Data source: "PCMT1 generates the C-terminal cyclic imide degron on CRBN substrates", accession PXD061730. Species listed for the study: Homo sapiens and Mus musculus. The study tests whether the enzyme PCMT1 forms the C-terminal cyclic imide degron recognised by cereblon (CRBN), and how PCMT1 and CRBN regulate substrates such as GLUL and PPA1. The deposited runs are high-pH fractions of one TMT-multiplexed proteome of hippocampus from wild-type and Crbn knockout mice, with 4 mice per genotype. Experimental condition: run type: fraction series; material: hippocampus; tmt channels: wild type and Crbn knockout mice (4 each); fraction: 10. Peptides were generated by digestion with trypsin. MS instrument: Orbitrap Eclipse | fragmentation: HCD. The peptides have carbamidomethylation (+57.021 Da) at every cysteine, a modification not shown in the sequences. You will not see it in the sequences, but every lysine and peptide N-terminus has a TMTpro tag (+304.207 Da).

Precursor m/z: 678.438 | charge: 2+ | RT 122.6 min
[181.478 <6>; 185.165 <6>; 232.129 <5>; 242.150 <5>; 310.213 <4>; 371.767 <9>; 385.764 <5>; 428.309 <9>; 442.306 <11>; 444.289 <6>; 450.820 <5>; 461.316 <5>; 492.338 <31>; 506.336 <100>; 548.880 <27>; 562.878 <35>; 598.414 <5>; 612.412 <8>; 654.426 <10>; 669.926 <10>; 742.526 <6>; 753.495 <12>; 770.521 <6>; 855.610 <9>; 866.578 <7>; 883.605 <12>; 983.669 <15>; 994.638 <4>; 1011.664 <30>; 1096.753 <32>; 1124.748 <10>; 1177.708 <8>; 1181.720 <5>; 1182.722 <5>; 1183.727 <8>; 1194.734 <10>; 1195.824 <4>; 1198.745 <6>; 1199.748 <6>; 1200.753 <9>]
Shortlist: {"RPLVLQLVN": "99%"}
Modified residues: only the fixed ones
Monoisotopic mass: 1354.8621 Da
Explained intensity: 67%
Bond coverage: 6 of 8
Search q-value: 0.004
Termini: one end was not made by the enzyme
Fragment assignments: y2 232.129, LQ internal 242.150, PLV internal 310.213, b4++ 385.764, b5++ 442.306, b1 461.316, b6++ 506.336, b7++ 562.878, b8++ 612.412, b3-NH3 654.426, precursor-NH3++ 669.926, a4 742.526, b4-NH3 753.495, b4 770.521, a5 855.610, b5-NH3 866.578, b5 883.605, a6 983.669, b6-NH3 994.638, b6 1011.664, a7 1096.753, b7 1124.748